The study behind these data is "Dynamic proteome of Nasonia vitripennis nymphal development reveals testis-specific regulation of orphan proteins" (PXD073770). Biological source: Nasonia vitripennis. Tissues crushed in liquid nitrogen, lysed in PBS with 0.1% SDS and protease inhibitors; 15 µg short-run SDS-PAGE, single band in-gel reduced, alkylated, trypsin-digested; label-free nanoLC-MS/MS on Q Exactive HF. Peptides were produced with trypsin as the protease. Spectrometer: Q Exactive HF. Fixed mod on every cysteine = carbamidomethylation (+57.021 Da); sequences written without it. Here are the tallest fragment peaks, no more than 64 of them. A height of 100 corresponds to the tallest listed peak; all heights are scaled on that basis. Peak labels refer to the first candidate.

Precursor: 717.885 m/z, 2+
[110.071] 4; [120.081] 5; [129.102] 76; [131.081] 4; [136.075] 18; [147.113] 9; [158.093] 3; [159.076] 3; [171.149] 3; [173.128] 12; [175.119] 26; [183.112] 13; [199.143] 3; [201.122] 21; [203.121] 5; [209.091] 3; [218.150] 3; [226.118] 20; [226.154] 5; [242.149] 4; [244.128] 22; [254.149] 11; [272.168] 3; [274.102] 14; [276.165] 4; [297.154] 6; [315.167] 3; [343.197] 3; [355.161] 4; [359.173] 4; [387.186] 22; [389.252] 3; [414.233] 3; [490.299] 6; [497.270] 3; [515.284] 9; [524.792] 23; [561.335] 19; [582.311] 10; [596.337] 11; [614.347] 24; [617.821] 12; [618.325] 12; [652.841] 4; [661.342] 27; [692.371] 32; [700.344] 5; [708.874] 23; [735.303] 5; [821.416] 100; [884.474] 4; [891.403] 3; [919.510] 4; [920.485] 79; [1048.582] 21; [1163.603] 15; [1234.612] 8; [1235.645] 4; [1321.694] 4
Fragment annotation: [(131.081, "internal SA-28"), (158.093, "y1-17"), (159.076, "internal SA"), (173.128, "a2"), (175.119, "y1"), (183.112, "b2-18"), (201.122, "b2"), (244.128, "internal DK"), (254.149, "b3-18"), (274.102, "internal SAD"), (276.165, "y2"), (315.167, "internal ADK"), (343.197, "internal DKV"), (387.186, "b4"), (389.252, "y3"), (414.233, "internal ADKV"), (490.299, "y4"), (497.270, "b5-18"), (515.284, "b5"), (524.792, "y9^2"), (561.335, "y5"), (582.311, "y10^2"), (596.337, "b6-18"), (614.347, "b6"), (617.821, "y11^2"), (618.325, "y11^2 isotope"), (652.841, "y12-17^2"), (661.342, "y12^2"), (692.371, "y6"), (708.874, "p-18^2"), (821.416, "y7"), (920.485, "y8"), (1048.582, "y9"), (1163.603, "y10"), (1321.694, "y12")]
Match: LSADKVEMATLTR 99%
Modifications: none
Formula: C60H107N17O21S
Calculated monoisotopic mass: 1433.7548 Da
Share of listed intensity explained: 74%
Bond coverage: 12 of 12
Protein: Proteasome subunit alpha type (A0A7M7QWT6)
Residues: 206-218
Taxon: Nasonia vitripennis
Observed mass: 1433.755 Da
Residues the ladder does not order: none